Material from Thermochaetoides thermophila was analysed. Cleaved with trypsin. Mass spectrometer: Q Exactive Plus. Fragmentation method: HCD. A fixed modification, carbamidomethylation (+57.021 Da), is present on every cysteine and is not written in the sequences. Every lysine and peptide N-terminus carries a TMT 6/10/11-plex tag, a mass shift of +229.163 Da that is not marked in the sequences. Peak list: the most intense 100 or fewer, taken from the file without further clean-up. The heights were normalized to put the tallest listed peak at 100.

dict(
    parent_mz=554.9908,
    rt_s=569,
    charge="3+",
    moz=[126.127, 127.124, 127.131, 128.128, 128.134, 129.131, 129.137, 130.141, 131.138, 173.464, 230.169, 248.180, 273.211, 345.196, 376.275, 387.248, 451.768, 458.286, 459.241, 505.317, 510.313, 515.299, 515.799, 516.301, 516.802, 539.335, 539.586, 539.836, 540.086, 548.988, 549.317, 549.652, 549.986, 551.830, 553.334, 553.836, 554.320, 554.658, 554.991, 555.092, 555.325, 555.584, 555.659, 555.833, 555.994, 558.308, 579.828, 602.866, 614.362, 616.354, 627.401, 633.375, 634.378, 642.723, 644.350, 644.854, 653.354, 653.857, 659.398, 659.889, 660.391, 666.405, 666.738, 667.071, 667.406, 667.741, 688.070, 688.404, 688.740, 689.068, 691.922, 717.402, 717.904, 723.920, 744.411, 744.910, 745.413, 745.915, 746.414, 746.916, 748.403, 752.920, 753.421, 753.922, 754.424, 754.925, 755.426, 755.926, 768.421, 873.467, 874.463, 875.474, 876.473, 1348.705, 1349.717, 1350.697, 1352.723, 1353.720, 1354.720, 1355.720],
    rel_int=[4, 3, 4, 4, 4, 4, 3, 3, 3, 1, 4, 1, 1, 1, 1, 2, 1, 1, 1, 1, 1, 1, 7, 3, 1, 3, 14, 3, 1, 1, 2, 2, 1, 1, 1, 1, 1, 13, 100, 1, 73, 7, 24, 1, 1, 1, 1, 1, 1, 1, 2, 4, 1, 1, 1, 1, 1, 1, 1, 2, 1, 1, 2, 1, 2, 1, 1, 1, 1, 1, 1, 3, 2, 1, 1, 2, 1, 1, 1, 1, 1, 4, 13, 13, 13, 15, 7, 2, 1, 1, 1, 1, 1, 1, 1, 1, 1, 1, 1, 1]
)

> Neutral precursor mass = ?
(m/z − 1.00728) × 3 = 1661.951 Da.

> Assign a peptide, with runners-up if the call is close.
1. DNVKDQEK	99%

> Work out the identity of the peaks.
tag reporter 126.127 | tag reporter 127.124 | tag reporter 127.131 | tag reporter 128.128 | tag reporter 128.134 | tag reporter 129.131 | tag reporter 129.137 | tag reporter 130.141 | tag reporter 131.138 | tag ion 230.169 | b1 345.196 | y1 376.275 | b4^2 458.286 | b2 459.241 | y2 505.317 | b5^2 515.799 | b5^2+i 516.301 | b5^2+2i 516.802 | p-18^3 548.988 | p-17^3 549.317 | p-17^3+i 549.652 | p-17^3+2i 549.986 | y5^2 553.334 | y5^2+i 553.836 | p^3 554.991 | p^3+i 555.325 | p^3+2i 555.659 | p^3+3i 555.994 | b3 558.308 | b6^2 579.828 | y6^2 602.866 | y3-17 616.354 | y3 633.375 | y3+i 634.378 | b7^2 644.350 | b7^2+i 644.854 | y7^2 659.889 | y7^2+i 660.391 | y4 748.403

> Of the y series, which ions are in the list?
y1, y2, y3, y4, y5, y6 and y7.